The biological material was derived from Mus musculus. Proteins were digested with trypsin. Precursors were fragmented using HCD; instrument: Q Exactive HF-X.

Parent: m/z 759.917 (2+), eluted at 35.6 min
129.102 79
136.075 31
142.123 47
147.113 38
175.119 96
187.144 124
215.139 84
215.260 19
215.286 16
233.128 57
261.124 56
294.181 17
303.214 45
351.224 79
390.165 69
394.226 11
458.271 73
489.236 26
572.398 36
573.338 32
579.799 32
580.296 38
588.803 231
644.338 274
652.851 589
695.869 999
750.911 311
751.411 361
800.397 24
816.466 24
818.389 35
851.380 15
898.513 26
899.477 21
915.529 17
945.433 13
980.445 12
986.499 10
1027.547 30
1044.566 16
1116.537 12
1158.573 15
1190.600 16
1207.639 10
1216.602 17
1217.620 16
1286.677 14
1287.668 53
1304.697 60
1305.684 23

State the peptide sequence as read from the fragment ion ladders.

Since the precursor at m/z 759.917 has charge 2+, its neutral mass is 1517.819 Da.

The y series goes from the C-terminus, and its starting value is water plus a proton (19.018):
y1 147.113: +128.095 = K
y2 303.214: +156.101 = R
y4 572.398: +269.184 = a gap (could be L/I + R, in either order)
y6 816.466: +244.068 = a gap (could be D + E, in either order)
y7 915.529: +99.063 = V
y8 1044.566: +129.037 = E
y9 1207.639: +163.073 = Y
y10 1304.697: +97.058 = P
Beyond the last y ion, up to the whole peptide (MH+): 214.13 = a gap (could be L/I + T, in either order)

b series read N-terminus first; origin at a proton (1.007):
b2 215.139: +214.132 = a gap (could be L/I + T, in either order)
b? 818.389: +603.250 = an unresolved gap
b? 1216.602: +398.213 = an unresolved gap
Last b -> MH+ - H2O (whole peptide): 284.21 = a gap (could be K + R, in either order)

b 818.389 plus y 816.466 differs from the neutral mass plus two protons by 115.02 = D
b 818.389 plus y 572.398 differs from the neutral mass plus two protons by 129.05 = E

Result: [214.132 Da]PYEVDE[269.184 Da]RK, incomplete where a mass is shown.

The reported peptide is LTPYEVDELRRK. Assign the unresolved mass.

The gap of 214.132 is LT, calculated 214.132.
The gap of 269.184 is LR, calculated 269.185.
The whole peptide comes to 1517.820 Da, against 1517.819 measured.

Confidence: almost certain, 99%
Annotated peaks: 129.102 (y(1)-H2O); 136.075 (Imm-Y); 147.113 (y(1)); 187.144 (a(2)); 215.139 (b(2)); 233.128 (PY-CO internal); 261.124 (PY internal); 294.181 (b(3)-H2O); 303.214 (y(2)); 390.165 (PYE internal); 458.271 (y(7) 2+); 489.236 (PYEV internal); 572.398 (y(4)); 644.338 (y(10)-NH3 2+); 652.851 (y(10) 2+); 750.911 (prec-H2O 2+); 751.411 (prec-NH3 2+); 816.466 (y(6)); 818.389 (b(7)); 898.513 (y(7)-NH3); 915.529 (y(7)); 1027.547 (y(8)-NH3); 1044.566 (y(8)); 1190.600 (y(9)-NH3); 1207.639 (y(9)); 1216.602 (b(10)); 1286.677 (y(10)-H2O); 1287.668 (y(10)-NH3); 1304.697 (y(10))